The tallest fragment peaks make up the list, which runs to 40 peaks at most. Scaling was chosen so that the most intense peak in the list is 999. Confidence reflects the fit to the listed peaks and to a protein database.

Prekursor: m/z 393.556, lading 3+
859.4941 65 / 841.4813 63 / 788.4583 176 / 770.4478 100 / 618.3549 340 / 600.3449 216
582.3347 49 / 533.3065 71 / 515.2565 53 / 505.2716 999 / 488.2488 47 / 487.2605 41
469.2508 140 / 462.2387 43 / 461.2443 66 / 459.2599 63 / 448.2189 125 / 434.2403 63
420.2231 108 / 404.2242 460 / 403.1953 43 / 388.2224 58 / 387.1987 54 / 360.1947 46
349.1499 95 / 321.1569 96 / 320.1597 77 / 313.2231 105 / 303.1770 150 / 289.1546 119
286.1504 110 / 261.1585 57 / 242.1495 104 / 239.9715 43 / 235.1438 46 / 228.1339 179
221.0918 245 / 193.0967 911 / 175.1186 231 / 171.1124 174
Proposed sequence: GYVAGILTTQR - almost certain
Intensity explained: 80%
Cleavages seen: 9 of 10
Measured neutral mass: 1177.646 Da
Order not shown by the fragments: G1-Y2
Peak assignments:
- 171.11: internal VA
- 175.12: y1+
- 193.10: a2+
- 221.09: b2+
- 228.13: internal VAG
- 242.15: internal AGI
- 286.15: y2-NH3+
- 303.18: y2+
- 320.16: b3+
- 387.20: y3-NH3+
- 404.22: y3+
- 420.22: a5+
- 448.22: b5+
- 487.26: y4-H2O+
- 488.25: y4-NH3+
- 505.27: y4+
- 600.34: y5-H2O+
- 618.35: y5+
- 770.45: y7-H2O+
- 788.46: y7+
- 841.48: y8-H2O+
- 859.49: y8+

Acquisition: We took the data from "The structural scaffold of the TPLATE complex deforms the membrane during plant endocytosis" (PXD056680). The sample analysed here came from Arabidopsis thaliana. Protease: trypsin.